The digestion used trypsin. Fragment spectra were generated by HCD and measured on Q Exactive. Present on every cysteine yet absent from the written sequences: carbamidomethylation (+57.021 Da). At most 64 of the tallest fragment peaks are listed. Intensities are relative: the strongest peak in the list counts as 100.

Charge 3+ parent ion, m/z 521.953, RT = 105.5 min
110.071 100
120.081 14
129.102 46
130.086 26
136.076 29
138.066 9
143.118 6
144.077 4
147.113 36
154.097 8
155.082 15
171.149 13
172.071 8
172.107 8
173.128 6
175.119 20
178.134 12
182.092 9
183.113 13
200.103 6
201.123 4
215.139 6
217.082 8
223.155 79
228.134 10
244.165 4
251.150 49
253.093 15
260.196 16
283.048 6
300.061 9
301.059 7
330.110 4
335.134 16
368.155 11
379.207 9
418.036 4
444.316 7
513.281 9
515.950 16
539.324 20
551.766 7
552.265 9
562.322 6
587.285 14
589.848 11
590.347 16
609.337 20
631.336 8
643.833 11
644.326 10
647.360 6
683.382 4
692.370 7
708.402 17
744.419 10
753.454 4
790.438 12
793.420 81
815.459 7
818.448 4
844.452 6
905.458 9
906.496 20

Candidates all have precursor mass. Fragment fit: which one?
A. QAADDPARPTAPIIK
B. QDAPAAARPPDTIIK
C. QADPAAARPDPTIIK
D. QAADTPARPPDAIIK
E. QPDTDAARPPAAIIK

D = QAADTPARPPDAIIK. The matched b and y ions number 5 for A, 2 for B, 3 for C, 8 for D and 3 for E.

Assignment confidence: secure
Peak assignments: y1-H2O 129.102; y1-NH3 130.086; y1 147.113; a2 172.107; b2-H2O 182.092; b2 200.103; y2 260.196; b4-H2O 368.155; y4 444.316; p-H2O^3 515.950; y10^2 539.324; b11-H2O^2 551.766; b11-NH3^2 552.265; b12-H2O^2 587.285; y11^2 589.848; y11^2+i 590.347; b13-H2O^2 643.833; b13-NH3^2 644.326; y12^2 647.360; y7 753.454